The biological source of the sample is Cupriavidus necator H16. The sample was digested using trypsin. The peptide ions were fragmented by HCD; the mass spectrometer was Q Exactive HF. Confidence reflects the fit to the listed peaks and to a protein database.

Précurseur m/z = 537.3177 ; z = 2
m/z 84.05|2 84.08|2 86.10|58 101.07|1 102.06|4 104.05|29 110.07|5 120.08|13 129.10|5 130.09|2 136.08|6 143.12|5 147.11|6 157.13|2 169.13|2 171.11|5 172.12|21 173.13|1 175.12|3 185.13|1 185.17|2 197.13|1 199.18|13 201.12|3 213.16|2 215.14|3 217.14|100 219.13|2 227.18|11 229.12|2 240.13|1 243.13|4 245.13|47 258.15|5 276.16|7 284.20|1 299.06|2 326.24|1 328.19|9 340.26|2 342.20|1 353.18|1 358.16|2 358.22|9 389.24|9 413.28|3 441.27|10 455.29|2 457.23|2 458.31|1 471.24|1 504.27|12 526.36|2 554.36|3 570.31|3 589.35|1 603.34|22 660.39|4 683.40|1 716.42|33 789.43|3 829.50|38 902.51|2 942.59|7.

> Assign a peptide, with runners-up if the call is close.
MLILVDIEK
Est. probability: 99%

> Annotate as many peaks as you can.
147.11 [y1], 276.16 [y2], 389.24 [y3], 504.27 [y4], 603.34 [y5], 716.42 [y6], 829.50 [y7], 942.59 [y8], 245.13 [b2], 358.22 [b3], 129.10 [y1-H2O], 130.09 [y1-NH3], 258.15 [y2-H2O], 217.14 [a2], 185.17 [int LV-CO], 199.18 [int LI-CO], 201.12 [int DI-CO], 213.16 [int LV], 215.14 [int IE-CO], 227.18 [int LI], 229.12 [int DI], 243.13 [int IE], 326.24 [int ILV], 328.19 [int LVD], 340.26 [int LIL], 358.16 [int DIE], 441.27 [int ILVD], 457.23 [int VDIE], 84.05 [immonium E-H2O], 84.08 [immonium K-NH3], 86.10 [immonium L/I], 102.06 [immonium E], 104.05 [immonium M]

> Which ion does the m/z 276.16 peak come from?
You are looking at y2 at m/z 276.16, which corresponds to the last 2 residues (EK), charge 1+.

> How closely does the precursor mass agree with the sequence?
theoretical_mz=537.3174; error=+0.6 ppm.

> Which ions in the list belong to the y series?
y1, y2, y3, y4, y5, y6, y7 and y8.